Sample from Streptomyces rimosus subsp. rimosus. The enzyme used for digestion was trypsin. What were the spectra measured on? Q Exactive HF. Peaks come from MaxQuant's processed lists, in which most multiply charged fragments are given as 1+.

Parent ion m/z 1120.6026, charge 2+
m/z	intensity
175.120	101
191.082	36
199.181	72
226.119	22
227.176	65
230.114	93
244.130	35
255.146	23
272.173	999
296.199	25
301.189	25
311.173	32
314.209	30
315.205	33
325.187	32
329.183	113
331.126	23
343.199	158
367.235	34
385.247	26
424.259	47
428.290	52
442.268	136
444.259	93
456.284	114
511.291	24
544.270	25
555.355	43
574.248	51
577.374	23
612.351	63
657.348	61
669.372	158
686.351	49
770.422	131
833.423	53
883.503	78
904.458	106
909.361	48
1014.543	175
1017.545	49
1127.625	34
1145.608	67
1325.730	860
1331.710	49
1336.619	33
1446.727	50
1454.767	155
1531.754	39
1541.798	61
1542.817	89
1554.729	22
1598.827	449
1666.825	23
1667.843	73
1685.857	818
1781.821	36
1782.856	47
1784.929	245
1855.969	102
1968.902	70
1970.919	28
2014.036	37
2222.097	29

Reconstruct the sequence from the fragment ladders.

Since the precursor at m/z 1120.6026 has charge 2+, its neutral mass is 2239.191 Da.

We read the y series from the C-terminus, starting from water plus a proton (19.018):
y1 175.120: +156.102 = R
y 444.259: +269.139 = residues not identified by this step
y 612.351: +168.092 = a gap consistent with A + P
y 669.372: +57.021 = G
y 770.422: +101.050 = T
y 883.503: +113.081 = L/I
y 1014.543: +131.040 = M
y 1127.625: +113.082 = L/I
y 1325.730: +198.105 = a gap consistent with P + T
y 1454.767: +129.037 = E
y 1541.798: +87.031 = S
y 1598.827: +57.029 = G
y 1685.857: +87.030 = S
y 1784.929: +99.072 = V
y 1855.969: +71.040 = A
y 2014.036: +158.067 = a gap consistent with A + S, or G + T
Last y -> MH+ (whole peptide): 226.16 = a gap consistent with L/I + L/I

Starting from a proton (1.007), the b series reads from the N-terminus:
b2 227.176: +226.169 = a gap consistent with L/I + L/I
b3 314.209: +87.033 = S
b4 385.247: +71.038 = A
b5 456.284: +71.037 = A
b6 555.355: +99.071 = V

Partial sequence: {226.169}SAAVSGSE{198.105}LMLTG{168.092}{269.139}R. L stands for leucine or isoleucine, which have the same mass.

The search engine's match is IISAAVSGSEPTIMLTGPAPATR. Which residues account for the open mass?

II accounts for the 226.169 gap (calc. 226.168).
PT accounts for the 198.105 gap (calc. 198.100).
PA accounts for the 168.092 gap (calc. 168.090).
PAT accounts for the 269.139 gap (calc. 269.138).
The whole peptide comes to 2239.188 Da, against 2239.191 measured.

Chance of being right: 0.99
Matched peaks:
- y1, 175.120
- y4, 444.259
- y6, 612.351
- y7, 669.372
- y8, 770.422
- y9, 883.503
- y10, 1014.543
- y11, 1127.625
- y13, 1325.730
- y14, 1454.767
- y15, 1541.798
- y16, 1598.827
- y17, 1685.857
- y18, 1784.929
- y19, 1855.969
- y21, 2014.036
- b2, 227.176
- b3, 314.209
- b4, 385.247
- b5, 456.284
- b6, 555.355
- y17-H2O, 1667.843
- b3-H2O, 296.199
- b4-H2O, 367.235
- a2, 199.181
- a5, 428.290
- GPA internal, 226.119
- SAA internal, 230.114
- VSG internal, 244.130
- SAAV internal, 329.183
- ISAA internal, 343.199